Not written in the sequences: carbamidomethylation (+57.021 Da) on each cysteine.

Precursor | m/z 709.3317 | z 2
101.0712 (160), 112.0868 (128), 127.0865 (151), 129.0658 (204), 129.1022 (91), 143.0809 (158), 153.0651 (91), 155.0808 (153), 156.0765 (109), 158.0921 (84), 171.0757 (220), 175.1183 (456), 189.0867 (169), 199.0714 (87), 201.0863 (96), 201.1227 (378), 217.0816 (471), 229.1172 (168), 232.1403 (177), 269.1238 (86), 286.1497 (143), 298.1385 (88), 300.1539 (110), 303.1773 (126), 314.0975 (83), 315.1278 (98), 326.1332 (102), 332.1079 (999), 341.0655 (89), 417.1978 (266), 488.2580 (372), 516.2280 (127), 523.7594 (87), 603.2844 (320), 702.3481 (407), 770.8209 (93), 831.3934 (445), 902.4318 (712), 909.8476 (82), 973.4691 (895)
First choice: TDDIAAEVDNAQR
Estimated probability: 99%
Elemental formula: C56H92N18O25 | Calculated mass: 1416.6481 Da | Intensity explained: 76% | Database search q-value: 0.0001 | Precursor neutral mass: 1416.649 Da | Order not shown by the fragments: T1-D2, N10-A11
Ion assignments:
imm Q	101.0712
imm R-NH3	112.0868
internal-AA	143.0809
y1-NH3	158.0921
y1	175.1183
a2	189.0867
b2-H2O	199.0714
internal-AE	201.0863
internal-DI-CO	201.1227
b2	217.0816
internal-DI	229.1172
y2-NH3	286.1497
internal-DIA	300.1539
y2	303.1773
b3-H2O	314.0975
b3	332.1079
y4	488.2580
b5	516.2280
y5	603.2844
y6	702.3481
y7	831.3934
y8	902.4318
y9	973.4691

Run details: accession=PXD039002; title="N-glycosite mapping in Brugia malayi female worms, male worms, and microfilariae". The sample material stems from Brugia malayi. Sample conditions: material: whole worms; time: adult male; treatment: PNGase F deglycosylation in 18O water; extract: total tryptic peptides (no enrichment). Proteolysis was carried out with trypsin. Data acquired on Q Exactive.